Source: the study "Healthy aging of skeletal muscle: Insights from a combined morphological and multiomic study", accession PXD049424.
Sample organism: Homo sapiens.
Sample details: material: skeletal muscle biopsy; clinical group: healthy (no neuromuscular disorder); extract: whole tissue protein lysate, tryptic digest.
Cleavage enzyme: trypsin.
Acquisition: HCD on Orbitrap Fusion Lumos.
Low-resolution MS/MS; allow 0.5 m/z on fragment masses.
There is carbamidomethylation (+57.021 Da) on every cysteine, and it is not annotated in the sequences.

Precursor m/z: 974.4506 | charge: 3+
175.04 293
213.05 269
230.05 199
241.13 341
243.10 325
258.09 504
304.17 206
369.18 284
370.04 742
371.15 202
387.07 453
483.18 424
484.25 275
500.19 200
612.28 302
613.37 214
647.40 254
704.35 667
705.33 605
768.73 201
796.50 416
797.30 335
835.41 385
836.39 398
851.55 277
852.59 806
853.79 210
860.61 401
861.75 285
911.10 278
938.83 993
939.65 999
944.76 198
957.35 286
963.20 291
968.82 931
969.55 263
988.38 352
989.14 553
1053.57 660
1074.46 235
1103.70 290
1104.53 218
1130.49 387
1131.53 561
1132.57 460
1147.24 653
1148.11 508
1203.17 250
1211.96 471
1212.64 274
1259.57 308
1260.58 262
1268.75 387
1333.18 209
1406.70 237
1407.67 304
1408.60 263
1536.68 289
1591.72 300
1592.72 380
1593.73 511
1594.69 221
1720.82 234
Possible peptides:
* QEELESTEVGVQ[+0.9840]GGAFEGTHMGPFVER [80%]
* other [20%]
Assigned peaks:
ion	m/z
y18²⁺	938.83
p-H2O³⁺	968.82
y6	704.35
y22²⁺	1147.24
b2	258.09
y23²⁺	1211.96
b3	387.07
b4-NH3	483.18
y15²⁺	796.50
y10	1130.49
y7	835.41
y19²⁺	988.38
y11	1259.57
b5-NH3	612.28
y15	1591.72
y1	175.04
y21²⁺	1103.70
b3-H2O	369.18
y11 iso1	1260.58
y5	647.40
y12	1406.70
a10	1074.46
y16	1720.82
y2	304.17
b4	500.19
a2	230.05